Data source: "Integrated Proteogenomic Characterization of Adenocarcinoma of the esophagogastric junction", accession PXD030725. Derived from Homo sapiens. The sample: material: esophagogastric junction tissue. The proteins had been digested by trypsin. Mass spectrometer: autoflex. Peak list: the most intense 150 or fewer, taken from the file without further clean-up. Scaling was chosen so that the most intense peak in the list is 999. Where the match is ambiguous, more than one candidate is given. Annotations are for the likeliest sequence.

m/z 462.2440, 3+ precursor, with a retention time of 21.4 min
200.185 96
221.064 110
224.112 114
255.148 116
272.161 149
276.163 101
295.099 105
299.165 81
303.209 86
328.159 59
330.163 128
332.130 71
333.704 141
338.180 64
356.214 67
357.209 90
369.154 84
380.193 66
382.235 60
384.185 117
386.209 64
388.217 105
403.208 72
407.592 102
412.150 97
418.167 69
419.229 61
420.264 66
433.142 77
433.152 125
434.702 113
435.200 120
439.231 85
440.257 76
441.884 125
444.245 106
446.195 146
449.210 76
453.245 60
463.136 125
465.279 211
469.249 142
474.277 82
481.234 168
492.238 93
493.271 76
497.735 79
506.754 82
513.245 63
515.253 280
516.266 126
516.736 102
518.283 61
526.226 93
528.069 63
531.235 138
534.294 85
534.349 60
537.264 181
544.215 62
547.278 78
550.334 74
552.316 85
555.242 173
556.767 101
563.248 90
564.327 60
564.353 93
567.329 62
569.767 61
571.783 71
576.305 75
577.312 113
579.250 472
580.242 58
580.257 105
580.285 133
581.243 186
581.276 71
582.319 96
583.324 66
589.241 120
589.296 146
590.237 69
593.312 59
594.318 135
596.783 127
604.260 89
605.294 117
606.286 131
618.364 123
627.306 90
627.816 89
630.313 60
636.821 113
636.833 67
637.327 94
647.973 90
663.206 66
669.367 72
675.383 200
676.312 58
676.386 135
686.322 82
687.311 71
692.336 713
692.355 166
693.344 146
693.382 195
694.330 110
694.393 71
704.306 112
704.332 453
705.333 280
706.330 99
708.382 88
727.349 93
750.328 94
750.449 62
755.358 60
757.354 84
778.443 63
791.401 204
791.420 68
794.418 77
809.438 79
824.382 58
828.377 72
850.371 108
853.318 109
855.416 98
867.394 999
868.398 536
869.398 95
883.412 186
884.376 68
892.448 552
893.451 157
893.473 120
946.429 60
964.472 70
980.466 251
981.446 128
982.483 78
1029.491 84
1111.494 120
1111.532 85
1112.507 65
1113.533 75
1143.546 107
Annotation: 579.250 y5, 692.336 y6, 791.401 y7, 892.448 y8, 1029.491 y9, 515.253 y9++, 356.214 b3, 493.271 b4, 594.318 b5, 693.382 b6, 627.306 y11-H2O++, 576.305 b5-H2O, 675.383 b6-H2O, 465.279 a4, 338.180 int(HTV), 433.142 int(C[Carbamidomethyl]GSQ), 481.234 int(LEHT), 580.257 y5 M+1, 676.386 b6-H2O M+1, 693.344 y6 M+1, 893.451 y8 M+1
Assignment: ILEHTVLC[Carbamidomethyl]GSQK
Conf.: 0.90
PTMs: carbamidomethylation on C8; Formula: C59H101N17O19S; Error: -5.7 ppm; Matched intensity: 23%; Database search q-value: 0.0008; Source protein: Presequence protease, mitochondrial (PITRM1, Q5JRX3); Residues whose order the peaks leave open: I1-E3, C8-K12